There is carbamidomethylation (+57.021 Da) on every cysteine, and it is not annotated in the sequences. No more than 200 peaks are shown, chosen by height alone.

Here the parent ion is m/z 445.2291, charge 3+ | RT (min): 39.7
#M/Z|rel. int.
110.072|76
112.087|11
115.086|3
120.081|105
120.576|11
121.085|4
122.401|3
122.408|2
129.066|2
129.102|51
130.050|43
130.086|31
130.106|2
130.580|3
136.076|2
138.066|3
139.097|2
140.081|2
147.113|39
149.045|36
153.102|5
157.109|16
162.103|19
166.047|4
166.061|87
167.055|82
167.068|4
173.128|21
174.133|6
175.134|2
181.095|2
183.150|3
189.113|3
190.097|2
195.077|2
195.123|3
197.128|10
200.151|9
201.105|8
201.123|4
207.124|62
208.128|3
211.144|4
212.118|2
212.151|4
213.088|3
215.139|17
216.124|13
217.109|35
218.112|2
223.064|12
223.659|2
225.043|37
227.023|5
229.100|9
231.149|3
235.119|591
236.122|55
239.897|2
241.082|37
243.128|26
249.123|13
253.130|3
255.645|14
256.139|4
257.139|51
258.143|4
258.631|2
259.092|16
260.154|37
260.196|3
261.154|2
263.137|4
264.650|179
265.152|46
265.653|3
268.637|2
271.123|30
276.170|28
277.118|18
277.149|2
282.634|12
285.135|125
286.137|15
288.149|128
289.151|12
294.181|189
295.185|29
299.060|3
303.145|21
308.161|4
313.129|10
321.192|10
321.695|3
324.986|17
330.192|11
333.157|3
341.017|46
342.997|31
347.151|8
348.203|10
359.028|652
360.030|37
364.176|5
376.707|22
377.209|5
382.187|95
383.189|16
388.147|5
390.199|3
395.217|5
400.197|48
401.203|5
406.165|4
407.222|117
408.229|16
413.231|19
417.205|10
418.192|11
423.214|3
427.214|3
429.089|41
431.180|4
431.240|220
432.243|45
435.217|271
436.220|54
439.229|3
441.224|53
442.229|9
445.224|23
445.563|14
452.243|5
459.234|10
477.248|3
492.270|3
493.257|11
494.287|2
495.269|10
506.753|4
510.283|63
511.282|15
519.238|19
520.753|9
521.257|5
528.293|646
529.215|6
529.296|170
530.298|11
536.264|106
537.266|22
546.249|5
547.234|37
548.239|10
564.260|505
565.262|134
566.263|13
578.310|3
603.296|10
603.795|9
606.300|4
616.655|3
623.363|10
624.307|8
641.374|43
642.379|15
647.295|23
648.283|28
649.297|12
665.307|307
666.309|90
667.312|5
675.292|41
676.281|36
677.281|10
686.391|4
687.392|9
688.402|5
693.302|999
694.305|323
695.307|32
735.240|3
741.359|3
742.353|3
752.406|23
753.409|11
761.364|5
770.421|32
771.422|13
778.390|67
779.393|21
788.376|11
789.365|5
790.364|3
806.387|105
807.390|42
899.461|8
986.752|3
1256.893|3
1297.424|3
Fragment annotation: 147.113: y1+, 294.181: y2+, 431.240: y3+, 216.124: y3++, 528.293: y4+, 264.650: y4++, 641.374: y5+, 321.192: y5++, 770.421: y6+, 899.461: y7+, 288.149: b2+, 435.217: b3+, 564.260: b4+, 282.634: b4++, 693.302: b5+, 347.151: b5++, 806.387: b6+, 520.753: b8++, 129.102: y1-H2O+, 130.086: y1-NH3+, 276.170: y2-H2O+, 413.231: y3-H2O+, 510.283: y4-H2O+, 256.139: y4-NH3++, 752.406: y6-H2O+, 376.707: y6-H2O++, 271.123: b2-NH3+, 417.205: b3-H2O+, 418.192: b3-NH3+, 546.249: b4-H2O+, 547.234: b4-NH3+, 675.292: b5-H2O+, 676.281: b5-NH3+, 788.376: b6-H2O+, 789.365: b6-NH3+, 260.154: a2+, 407.222: a3+, 536.264: a4+, 665.307: a5+, 778.390: a6+, 439.229: precursor-H2O+++, 183.150: LP-CO internal, 207.124: PH-CO internal, 211.144: LP internal, 235.119: PH internal, 241.082: EE-H2O internal, 249.123: FE-CO internal, 257.139: HF-CO internal, 259.092: EE internal, 277.118: FE internal, 285.135: HF internal, 348.203: LPH internal, 382.187: PHF internal, 477.248: ELPH internal, 495.269: LPHF internal, 110.072: immonium H, 112.087: immonium R-NH3, 120.081: immonium F, 121.085: immonium F isotope, 130.106: y1-H2O+ isotope, 208.128: PH-CO internal isotope, 236.122: PH internal isotope, 258.143: HF-CO internal isotope, 261.154: a2+ isotope, 265.152: y4++ isotope, 265.653: y4++ 2nd isotope, 286.137: HF internal isotope, 289.151: b2+ isotope, 295.185: y2+ isotope, 321.695: y5++ isotope, 377.209: y6-H2O++ isotope, 383.189: PHF internal isotope, 408.229: a3+ isotope, 432.243: y3+ isotope, 436.220: b3+ isotope, 511.282: y4-H2O+ isotope, 521.257: b8++ isotope, 529.296: y4+ isotope, 530.298: y4+ 2nd isotope, 537.266: a4+ isotope, 548.239: b4-NH3+ isotope, 565.262: b4+ isotope, 566.263: b4+ 2nd isotope, 642.379: y5+ isotope, 666.309: a5+ isotope, 667.312: a5+ 2nd isotope, 677.281: b5-NH3+ isotope, 694.305: b5+ isotope, 695.307: b5+ 2nd isotope, 753.409: y6-H2O+ isotope, 771.422: y6+ isotope, 779.393: a6+ isotope, 790.364: b6-NH3+ isotope, 807.390: b6+ isotope
Sequences that fit:
- RMFEELPHFK, 99%
Modified residues: none
Formula: C62H92N16O15S
Calculated monoisotopic mass: 1332.6649 Da
Matched intensity: 79%
Bonds covered: 8 of 9
Organism: Homo sapiens
Precursor neutral mass: 1332.665 Da

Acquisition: This one is from Homo sapiens. The protein sample was treated with trypsin for digestion. Acquired with HCD fragmentation.